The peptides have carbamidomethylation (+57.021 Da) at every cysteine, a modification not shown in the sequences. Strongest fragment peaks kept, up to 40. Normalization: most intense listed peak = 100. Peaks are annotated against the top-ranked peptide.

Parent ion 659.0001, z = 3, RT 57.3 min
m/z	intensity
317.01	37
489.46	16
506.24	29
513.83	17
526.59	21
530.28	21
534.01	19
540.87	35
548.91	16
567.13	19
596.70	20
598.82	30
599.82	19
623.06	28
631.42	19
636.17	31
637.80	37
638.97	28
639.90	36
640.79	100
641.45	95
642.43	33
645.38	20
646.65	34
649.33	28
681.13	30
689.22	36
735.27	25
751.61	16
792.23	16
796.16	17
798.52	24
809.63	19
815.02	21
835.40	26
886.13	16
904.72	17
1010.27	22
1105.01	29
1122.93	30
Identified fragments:
689.22	y6
735.27	y12 2+
886.13	y15 2+
1010.27	b9
506.24	b5 or b9 2+
Putative peptide: GFDSVIDYLLYGQEVTR
Reliability: 0.90
Modified residues: none
Monoisotopic mass: 1973.9735 Da
Matched intensity: 11%
Bonds covered: 4 of 16
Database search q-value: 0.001
Observed mass: 1973.978 Da

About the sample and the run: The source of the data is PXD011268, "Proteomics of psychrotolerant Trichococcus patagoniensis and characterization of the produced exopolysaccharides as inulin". Source organism: Trichococcus patagoniensis. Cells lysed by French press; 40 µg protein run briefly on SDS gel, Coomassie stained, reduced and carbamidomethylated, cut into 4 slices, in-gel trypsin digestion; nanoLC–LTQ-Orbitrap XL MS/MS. Sample details: strain: DSM 18806T; material: cells; treatment: growth at 30 °C; extract: French press lysate, in-gel tryptic digest; fraction: gel slice a. Digested with trypsin. Ion dissociation was performed by CID. Low-resolution MS/MS; allow 0.5 m/z on fragment masses.